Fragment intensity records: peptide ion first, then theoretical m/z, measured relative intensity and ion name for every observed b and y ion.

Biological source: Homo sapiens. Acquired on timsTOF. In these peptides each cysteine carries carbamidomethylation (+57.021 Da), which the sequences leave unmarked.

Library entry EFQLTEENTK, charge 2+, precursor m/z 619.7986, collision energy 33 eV
    <p m="277.118" h="2642"/> (b2)
    <p m="362.203" h="3274"/> (y3)
    <p m="405.177" h="3450"/> (b3)
    <p m="491.246" h="3521"/> (y4)
    <p m="518.261" h="3274"/> (b4)
    <p m="619.309" h="2957"/> (b5)
    <p m="620.289" h="7607"/> (y5)
    <p m="721.336" h="5913"/> (y6)
    <p m="748.351" h="2429"/> (b6)
    <p m="834.420" h="10000"/> (y7)
    <p m="962.479" h="1796"/> (y8)
    <p m="1092.484" h="1232"/> (b9)
    <p m="1109.547" h="1338"/> (y9)

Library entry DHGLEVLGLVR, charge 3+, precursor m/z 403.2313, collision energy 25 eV
    <p m="310.115" h="3738"/> (b3)
    <p m="387.271" h="2290"/> (y3)
    <p m="423.199" h="6587"/> (b4)
    <p m="444.293" h="10000"/> (y4)
    <p m="552.241" h="4907"/> (b5)
    <p m="557.377" h="3457"/> (y5)
    <p m="651.310" h="4485"/> (b6)
    <p m="821.415" h="1636"/> (b8)

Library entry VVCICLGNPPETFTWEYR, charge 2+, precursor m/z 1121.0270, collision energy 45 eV
    <p m="338.182" h="3130"/> (y2)
    <p m="359.175" h="10000"/> (b3)
    <p m="467.225" h="3743"/> (y3)
    <p m="472.259" h="4150"/> (b4)
    <p m="632.289" h="8369"/> (b5)
    <p m="653.304" h="4353"/> (y4)
    <p m="745.374" h="1904"/> (b6)
    <p m="754.352" h="4285"/> (y5)
    <p m="802.395" h="3198"/> (b7)
    <p m="901.420" h="4014"/> (y6)
    <p m="916.438" h="3130"/> (b8)
    <p m="1002.468" h="4285"/> (y7)
    <p m="1013.491" h="2856"/> (b9)
    <p m="1228.563" h="3469"/> (y9)
    <p m="1239.586" h="4219"/> (b11)
    <p m="1325.616" h="3198"/> (y10)
    <p m="1439.659" h="2654"/> (y11)
    <p m="1496.680" h="3469"/> (y12)
    <p m="1609.765" h="2245"/> (y13)